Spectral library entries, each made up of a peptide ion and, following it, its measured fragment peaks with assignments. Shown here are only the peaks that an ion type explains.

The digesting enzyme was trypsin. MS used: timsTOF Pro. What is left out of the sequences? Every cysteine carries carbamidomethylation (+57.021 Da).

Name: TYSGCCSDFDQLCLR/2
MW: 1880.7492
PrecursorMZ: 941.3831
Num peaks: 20
288.205 5 y2
321.071 2 int CC
391.157 2 b4-H2O
448.234 17 y3
551.190 4 b5-H2O
561.316 10 y4
569.207 2 b5
689.374 6 y5
804.407 12 y6
890.860 4 y14++
931.287 3 b8
932.389 10 p-H2O++
1066.508 11 y8
1153.524 7 y9
1313.552 16 y10
1473.592 21 y11
1530.619 14 y12
1599.616 6 y13-H2O
1617.649 40 y13
1881.759 100 p
Match confidence: secure, 99%

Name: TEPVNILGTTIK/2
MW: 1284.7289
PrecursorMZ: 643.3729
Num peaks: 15
203.103 5 a2
311.171 31 int PVN
341.218 7 int NIL
361.247 10 y3
424.254 18 int PVNI
440.285 7 int VNIL
519.314 33 y5
537.340 10 int PVNIL
632.398 56 y6
634.371 8 p-H2O++
745.483 31 y7
841.515 11 y8-H2O
859.526 100 y8
958.593 38 y9
1055.647 75 y10
Match confidence: secure, 99%

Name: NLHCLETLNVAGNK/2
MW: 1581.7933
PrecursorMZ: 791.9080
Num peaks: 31
318.179 6 y3
347.182 3 b3-H2O
348.169 2 b3-NH3
365.193 15 b3
372.188 2 y4-NH3
389.215 5 y4
488.283 3 y5
497.228 2 a4
525.221 8 b4
540.227 1 int HCLE
602.320 4 y6
621.283 2 b5-NH3
638.305 9 b5
669.332 1 y12-H2O++
715.413 2 y7
750.335 1 b6-NH3
767.351 10 b6
816.458 5 y8
850.388 2 b7-H2O
868.394 8 b7
945.499 11 y9
963.469 3 b8-H2O
981.481 7 b8
1058.584 8 y10
1067.527 1 a9
1095.521 14 b9
1194.597 4 b10
1218.613 17 y11
1355.672 49 y12
1468.750 10 y13
1582.798 100 p
Match confidence: secure, 99%

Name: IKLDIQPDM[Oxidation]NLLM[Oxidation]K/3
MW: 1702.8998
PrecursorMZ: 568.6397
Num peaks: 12
294.146 39 y2
407.238 86 y3
470.293 95 b4
497.239 69 y8++
520.311 85 y4
583.385 100 b5
587.246 39 int PDM[Oxidation]NL
634.361 80 y5
711.436 58 b6
781.386 38 y6
896.419 48 y7
993.465 51 y8
Match confidence: secure, 99%